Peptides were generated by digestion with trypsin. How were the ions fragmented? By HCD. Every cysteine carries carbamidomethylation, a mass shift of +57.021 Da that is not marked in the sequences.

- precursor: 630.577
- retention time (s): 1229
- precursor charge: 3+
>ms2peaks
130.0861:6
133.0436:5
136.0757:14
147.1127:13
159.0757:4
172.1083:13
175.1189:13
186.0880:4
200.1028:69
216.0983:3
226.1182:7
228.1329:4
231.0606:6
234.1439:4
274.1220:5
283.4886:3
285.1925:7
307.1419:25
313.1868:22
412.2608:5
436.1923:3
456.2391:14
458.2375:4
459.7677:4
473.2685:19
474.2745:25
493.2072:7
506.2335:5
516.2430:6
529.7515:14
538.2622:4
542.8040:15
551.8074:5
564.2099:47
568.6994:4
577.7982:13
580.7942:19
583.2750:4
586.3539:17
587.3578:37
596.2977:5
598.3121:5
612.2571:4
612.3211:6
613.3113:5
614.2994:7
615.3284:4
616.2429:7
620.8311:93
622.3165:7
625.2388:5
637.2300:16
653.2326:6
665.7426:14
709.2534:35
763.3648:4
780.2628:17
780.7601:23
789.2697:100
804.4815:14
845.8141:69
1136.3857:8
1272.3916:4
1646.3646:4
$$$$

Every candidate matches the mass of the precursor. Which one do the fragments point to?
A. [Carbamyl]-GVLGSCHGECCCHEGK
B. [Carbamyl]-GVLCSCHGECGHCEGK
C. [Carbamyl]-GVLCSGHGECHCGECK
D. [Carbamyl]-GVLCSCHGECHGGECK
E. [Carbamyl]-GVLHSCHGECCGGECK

Answer: C

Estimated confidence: almost certain
Explained peaks: y1 147.1127; y2 307.1419; y3 436.1923; y4 493.2072; y5 653.2326; y9 1136.3857; y9++ 568.6994; y10++ 637.2300; y11++ 665.7426; y12++ 709.2534; y13++ 789.2697; y14++ 845.8141; y14+++ 564.2099; b2 200.1028; b3 313.1868; y1-NH3 130.0861; y13-H2O++ 780.2628; y13-NH3++ 780.7601; a2 172.1083; a3 285.1925; internal-LC 274.1220; immonium C(cam) 133.0436